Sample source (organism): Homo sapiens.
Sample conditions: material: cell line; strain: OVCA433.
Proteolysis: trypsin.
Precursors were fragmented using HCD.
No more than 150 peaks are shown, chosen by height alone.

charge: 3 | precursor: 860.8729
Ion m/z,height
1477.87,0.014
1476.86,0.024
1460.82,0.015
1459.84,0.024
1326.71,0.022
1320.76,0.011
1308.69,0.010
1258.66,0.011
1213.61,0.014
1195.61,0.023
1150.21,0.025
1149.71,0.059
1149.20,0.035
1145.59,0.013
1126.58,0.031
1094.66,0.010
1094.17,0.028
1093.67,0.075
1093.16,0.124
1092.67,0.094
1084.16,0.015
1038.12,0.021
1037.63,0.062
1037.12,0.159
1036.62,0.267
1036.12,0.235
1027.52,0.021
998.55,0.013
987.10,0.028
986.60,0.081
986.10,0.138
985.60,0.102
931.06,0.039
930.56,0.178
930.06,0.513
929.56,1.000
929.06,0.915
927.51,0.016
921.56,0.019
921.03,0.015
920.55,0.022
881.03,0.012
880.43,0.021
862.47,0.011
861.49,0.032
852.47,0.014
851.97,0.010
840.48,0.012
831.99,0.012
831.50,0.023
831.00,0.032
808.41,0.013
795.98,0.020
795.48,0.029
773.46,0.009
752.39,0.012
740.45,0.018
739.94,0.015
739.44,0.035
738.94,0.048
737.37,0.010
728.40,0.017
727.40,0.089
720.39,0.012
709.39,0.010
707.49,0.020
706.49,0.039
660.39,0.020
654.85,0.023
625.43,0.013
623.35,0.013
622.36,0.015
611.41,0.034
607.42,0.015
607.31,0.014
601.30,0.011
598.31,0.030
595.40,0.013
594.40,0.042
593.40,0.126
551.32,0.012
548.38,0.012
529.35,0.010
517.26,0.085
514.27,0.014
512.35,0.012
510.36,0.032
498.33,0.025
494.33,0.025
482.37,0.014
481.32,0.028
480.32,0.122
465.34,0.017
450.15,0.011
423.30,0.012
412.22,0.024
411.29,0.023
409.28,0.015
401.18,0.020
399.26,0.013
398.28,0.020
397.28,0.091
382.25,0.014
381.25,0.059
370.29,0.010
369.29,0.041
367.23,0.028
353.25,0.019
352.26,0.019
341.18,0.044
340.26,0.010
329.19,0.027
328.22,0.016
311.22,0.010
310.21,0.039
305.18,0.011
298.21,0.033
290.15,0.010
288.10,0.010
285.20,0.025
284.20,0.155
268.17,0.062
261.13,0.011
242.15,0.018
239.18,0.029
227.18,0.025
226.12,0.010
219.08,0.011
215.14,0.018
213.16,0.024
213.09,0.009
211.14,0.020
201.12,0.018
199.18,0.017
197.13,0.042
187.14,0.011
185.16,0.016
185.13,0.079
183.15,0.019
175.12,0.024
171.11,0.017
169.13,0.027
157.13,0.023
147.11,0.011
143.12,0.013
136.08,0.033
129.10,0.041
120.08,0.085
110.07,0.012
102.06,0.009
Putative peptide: LAVLLTLPVALPVGQLLELAARPGR
Probability: 99%
Mods: none; Chemical formula: C120H210N32O30; Calculated mass: 2579.5891 Da; Precursor mass error: +3.0 ppm; Bonds covered: 12 of 24; Protein: Metal transporter CNNM3 (CNNM3, Q8NE01); Position in protein: 261-285; Organism: Homo sapiens; Residues the ladder does not order: L1-A2, P8-V9, P12-E18, L19-R22, P23-G24
Fragment ions:
* 102.06 = imm E
* 143.12 = int(AV-CO)
* 157.13 = a2
* 169.13 = int(PV-CO)
* 171.11 = int(AV)
* 175.12 = y1
* 183.15 = int(LP-CO)
* 185.13 = b2
* 185.16 = int(VL-CO)
* 187.14 = int(LT-CO)
* 197.13 = int(PV)
* 199.18 = int(LL-CO)
* 211.14 = int(LP)
* 213.16 = int(VL)
* 215.14 = int(LT)
* 227.18 = int(LL)
* 242.15 = int(QL)
* 268.17 = int(PVA)
* 284.20 = b3
* 285.20 = b3 M+1
* 310.21 = int(LPV)
* 311.22 = int(LPV) M+1
* 328.22 = int(LLT)
* 329.19 = y3
* 367.23 = int(LPVG)
* 369.29 = a4
* 370.29 = a4 M+1
* 381.25 = int(LPVA)
* 382.25 = int(LPVA) M+1
* 397.28 = b4
* 398.28 = b4 M+1
* 482.37 = a5
* 510.36 = b5
* 593.40 = b6-H2O
* 594.40 = b6-H2O M+1
* 595.40 = b6-H2O M+2
* 611.41 = b6
* 706.49 = b7-H2O
* 707.49 = b7-H2O M+1
* 738.94 = y14++
* 739.44 = y14++ M+1
* 739.94 = y14++ M+2
* 740.45 = y7
* 795.48 = y15++
* 795.98 = y15++ M+1
* 831.00 = y16++
* 831.50 = y16++ M+1
* 852.47 = y8-NH3
* 929.06 = y18++
* 929.56 = y18++ M+1
* 930.06 = y18++ M+2
* 930.56 = y18++ M+3
* 985.60 = y19++
* 986.10 = y19++ M+1
* 986.60 = y19++ M+2
* 987.10 = y19++ M+3
* 1036.12 = y20++
* 1036.62 = y20++ M+1
* 1037.12 = y20++ M+2
* 1037.63 = y20++ M+3
* 1092.67 = y21++
* 1093.16 = y21++ M+1
* 1093.67 = y21++ M+2
* 1094.17 = y21++ M+3
* 1149.20 = y22++
* 1149.71 = y22++ M+1
* 1150.21 = y22++ M+2
* 1459.84 = y14-NH3
* 1476.86 = y14
* 1477.87 = y14 M+1